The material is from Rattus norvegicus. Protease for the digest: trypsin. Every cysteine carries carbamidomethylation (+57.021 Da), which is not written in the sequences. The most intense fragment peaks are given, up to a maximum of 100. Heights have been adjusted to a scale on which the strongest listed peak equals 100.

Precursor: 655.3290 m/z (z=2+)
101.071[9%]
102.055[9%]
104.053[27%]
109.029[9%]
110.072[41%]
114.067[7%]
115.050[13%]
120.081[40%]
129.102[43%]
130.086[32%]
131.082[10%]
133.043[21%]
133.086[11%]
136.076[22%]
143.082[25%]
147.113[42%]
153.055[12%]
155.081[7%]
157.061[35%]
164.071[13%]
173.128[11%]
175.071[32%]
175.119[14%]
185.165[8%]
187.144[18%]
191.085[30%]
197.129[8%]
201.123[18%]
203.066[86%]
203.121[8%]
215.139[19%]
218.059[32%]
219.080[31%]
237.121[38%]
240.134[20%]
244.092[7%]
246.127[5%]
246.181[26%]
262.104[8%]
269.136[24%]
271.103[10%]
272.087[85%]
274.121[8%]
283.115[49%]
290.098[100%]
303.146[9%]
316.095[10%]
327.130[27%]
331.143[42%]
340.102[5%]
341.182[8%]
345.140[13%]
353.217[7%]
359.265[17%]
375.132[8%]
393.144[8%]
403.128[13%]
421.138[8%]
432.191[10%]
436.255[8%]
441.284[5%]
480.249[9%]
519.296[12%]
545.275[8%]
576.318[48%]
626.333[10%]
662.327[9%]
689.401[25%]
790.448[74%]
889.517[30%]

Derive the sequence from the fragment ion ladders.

From precursor m/z 655.3290 and charge 2+, the neutral mass comes to 1308.643 Da.

Take water plus a proton (19.018) as the start and read the y series from the C-terminus:
y1 147.113: +128.095 = K
y2 246.181: +99.068 = V
y3 359.265: +113.084 = L/I
y4 519.296: +160.031 = C(+57.02)
y5 576.318: +57.022 = G
y6 689.401: +113.083 = L/I
y7 790.448: +101.047 = T
y8 889.517: +99.069 = V
Beyond the last y ion, up to the whole peptide (MH+): 420.13 = a gap, not read here

b ions: N-terminus first, starting mass one proton (1.007):
b2 203.066: +202.059 = maybe A + M, or D + S; order not shown
b3 290.098: +87.032 = S
b4 421.138: +131.040 = M

From these steps alone: [202.059]SMVTLGCLVK. Any L could be I.

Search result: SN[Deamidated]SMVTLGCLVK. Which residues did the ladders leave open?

SN[Deamidated] weighs 202.059, for the gap of 202.059.
The peptide's calculated mass is 1308.642 Da.

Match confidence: secure
What each peak is: 147.113 y1 +K, 246.181 y2 +V, 359.265 y3 +L, 519.296 y4 +C, 576.318 y5 +G, 689.401 y6 +L, 790.448 y7 +T, 889.517 y8 +V, 203.066 b2 +SN[Deamidated], 290.098 b3 +S, 421.138 b4 +M, 129.102 y1-H2O, 130.086 y1-NH3, 436.255 y8-H2O++, 272.087 b3-H2O, 403.128 b4-H2O, 175.071 a2, 262.104 a3, 393.144 a4, 173.128 int VT-CO, 187.144 int TL-CO, 191.085 int SM-CO, 197.129 int TL-H2O, 201.123 int VT, 215.139 int TL, 218.059 int GC, 219.080 int SM, 246.127 int CL-CO, 274.121 int CL, 331.143 int LGC, 432.191 int TLGC, 104.053 M immonium, 133.043 C(cam) immonium